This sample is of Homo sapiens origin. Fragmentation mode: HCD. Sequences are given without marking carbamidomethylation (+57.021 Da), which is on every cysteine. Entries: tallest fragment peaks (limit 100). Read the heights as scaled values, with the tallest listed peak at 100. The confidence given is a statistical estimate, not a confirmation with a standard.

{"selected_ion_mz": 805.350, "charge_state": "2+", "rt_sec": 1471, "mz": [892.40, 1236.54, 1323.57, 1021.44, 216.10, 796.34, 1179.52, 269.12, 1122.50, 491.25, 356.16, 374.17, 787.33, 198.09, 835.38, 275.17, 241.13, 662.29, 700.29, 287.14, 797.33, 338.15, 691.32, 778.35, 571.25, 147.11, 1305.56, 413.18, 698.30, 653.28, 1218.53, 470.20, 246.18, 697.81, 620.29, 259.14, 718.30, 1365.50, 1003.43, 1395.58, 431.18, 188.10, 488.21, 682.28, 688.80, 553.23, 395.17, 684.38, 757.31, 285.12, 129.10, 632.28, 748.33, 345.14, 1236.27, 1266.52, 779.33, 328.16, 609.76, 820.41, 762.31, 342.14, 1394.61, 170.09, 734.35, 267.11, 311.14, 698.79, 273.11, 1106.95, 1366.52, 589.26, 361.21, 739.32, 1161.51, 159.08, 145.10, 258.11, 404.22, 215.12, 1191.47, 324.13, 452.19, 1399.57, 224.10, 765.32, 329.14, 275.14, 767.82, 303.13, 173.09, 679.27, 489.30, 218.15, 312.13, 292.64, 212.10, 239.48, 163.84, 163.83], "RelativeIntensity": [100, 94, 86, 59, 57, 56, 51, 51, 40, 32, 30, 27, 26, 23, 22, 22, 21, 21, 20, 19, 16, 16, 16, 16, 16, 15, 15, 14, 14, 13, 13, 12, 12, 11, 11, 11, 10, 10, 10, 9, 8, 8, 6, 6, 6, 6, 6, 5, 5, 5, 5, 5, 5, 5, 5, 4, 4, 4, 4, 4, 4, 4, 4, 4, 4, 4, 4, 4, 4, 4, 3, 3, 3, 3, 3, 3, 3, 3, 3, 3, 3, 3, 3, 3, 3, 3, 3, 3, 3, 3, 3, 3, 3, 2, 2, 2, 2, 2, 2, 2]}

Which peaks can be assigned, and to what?
129.10 = y1-H2O, 145.10 = internal TA-CO, 147.11 = y1, 159.08 = internal GT, 173.09 = internal TA, 188.10 = a3, 198.09 = b3-H2O, 216.10 = b3, 218.15 = y2, 259.14 = a4, 269.12 = b4-H2O, 275.17 = y3, 287.14 = b4, 303.13 = internal SGGT, 345.14 = internal GGTE, 356.16 = b5-H2O, 374.17 = b5, 404.22 = y4, 413.18 = b6-H2O, 431.18 = b6, 470.20 = b7-H2O, 488.21 = b7, 491.25 = y5, 553.23 = y12-NH3++, 571.25 = b8-H2O, 589.26 = b8, 609.76 = y14-H2O++, 620.29 = y6, 653.28 = y15-H2O++, 662.29 = y15++, 688.80 = y16-H2O++, 691.32 = y7, 697.81 = y16++, 700.29 = b9-H2O, 718.30 = b9, 739.32 = y17-H2O++, 748.33 = y17++, 757.31 = b10-H2O, 796.34 = precursor-H2O++, 835.38 = y9, 892.40 = y10, 1003.43 = y11-H2O, 1021.44 = y11, 1122.50 = y12, 1161.51 = y13-H2O, 1179.52 = y13, 1218.53 = y14-H2O, 1236.54 = y14, 1305.56 = y15-H2O, 1323.57 = y15, 1394.61 = y16

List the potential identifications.
GGTASGGTEGGSAESEGAK, 99%

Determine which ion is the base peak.
The peak at m/z 892.40 comes from y10, that is, the last 10 residues (GGSAESEGAK), charge 1+.

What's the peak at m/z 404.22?
m/z 404.22 is labelled y4, which refers to the last 4 residues (EGAK), charge 1+.

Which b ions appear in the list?
b3, b4, b5, b6, b7, b8 and b9.